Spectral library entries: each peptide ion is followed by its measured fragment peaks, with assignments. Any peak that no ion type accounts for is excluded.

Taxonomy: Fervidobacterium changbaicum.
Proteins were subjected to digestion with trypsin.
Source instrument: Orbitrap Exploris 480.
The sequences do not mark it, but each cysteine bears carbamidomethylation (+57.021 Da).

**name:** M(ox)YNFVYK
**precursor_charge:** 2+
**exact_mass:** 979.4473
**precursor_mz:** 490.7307
(120.081, 0.734) = immonium F / (129.102, 1.000) = y1-18 / (130.086, 0.480) = y1-17 / (136.075, 0.935) = immonium Y / (147.113, 0.921) = y1 / (247.108, 0.084) = b2-64
(283.110, 0.295) = a2 / (292.164, 0.107) = y2-18 / (310.176, 0.854) = y2 / (311.106, 0.116) = b2 / (361.150, 0.158) = b3-64 / (409.242, 0.150) = y3
(425.178, 0.130) = int(YNF) / (458.731, 0.443) = parent-64(2+) / (508.216, 0.242) = b4-64 / (556.314, 0.142) = y4 / (572.217, 0.071) = b4 / (607.285, 0.224) = b5-64
(670.355, 0.190) = y5 / (833.419, 0.143) = y6
//
Confidence: 0.99

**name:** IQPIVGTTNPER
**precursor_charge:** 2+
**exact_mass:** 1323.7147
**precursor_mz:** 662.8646
(175.119, 0.085) = y1 / (183.149, 0.440) = int(PI-28) / (211.144, 0.288) = int(PI) / (216.098, 0.031) = int(TN) / (225.123, 0.081) = b2-17 / (242.150, 0.290) = b2
(310.214, 0.048) = int(PIV) / (401.216, 0.035) = y3 / (533.283, 0.045) = y10-18(2+) / (542.294, 0.115) = y10(2+) / (597.317, 0.039) = y11-18(2+) / (597.817, 0.053) = y11-18(2+)+i
(616.309, 0.046) = y5 / (717.355, 0.074) = y6 / (774.374, 0.341) = y7 / (873.441, 0.525) = y8 / (986.526, 0.085) = y9 / (1083.578, 1.000) = y10
//
Confidence: 0.99

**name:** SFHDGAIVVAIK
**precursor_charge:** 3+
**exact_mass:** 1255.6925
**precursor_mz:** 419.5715
(120.081, 0.108) = immonium F / (129.102, 0.622) = y1-18 / (130.086, 0.371) = y1-17 / (147.113, 0.917) = y1 / (242.186, 0.133) = y2-18 / (260.197, 1.000) = y2
(270.180, 0.202) = int(VVA) / (331.234, 0.374) = y3 / (354.157, 0.067) = b3-18 / (372.168, 0.090) = b3 / (381.151, 0.093) = int(HDGA) / (430.302, 0.381) = y4
(487.191, 0.055) = b4 / (529.371, 0.254) = y5 / (544.216, 0.147) = b5 / (587.258, 0.182) = a6 / (597.244, 0.108) = b6-18 / (615.251, 0.686) = b6
(700.343, 0.068) = a7 / (728.334, 0.194) = b7
//
Confidence: 0.99

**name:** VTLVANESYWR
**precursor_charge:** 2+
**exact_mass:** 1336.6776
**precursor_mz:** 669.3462
(173.128, 0.179) = a2 / (183.113, 0.281) = b2-18 / (185.164, 0.109) = int(LV-28) / (187.144, 0.069) = int(TL-28) / (201.123, 0.148) = b2 / (213.160, 0.081) = int(LV)
(215.139, 0.090) = int(TL) / (296.195, 0.428) = b3-18 / (314.206, 0.110) = b3 / (611.292, 0.144) = y4 / (854.372, 0.386) = y6 / (925.415, 1.000) = y7
(1024.487, 0.450) = y8 / (1137.568, 0.221) = y9
//
Confidence: 0.99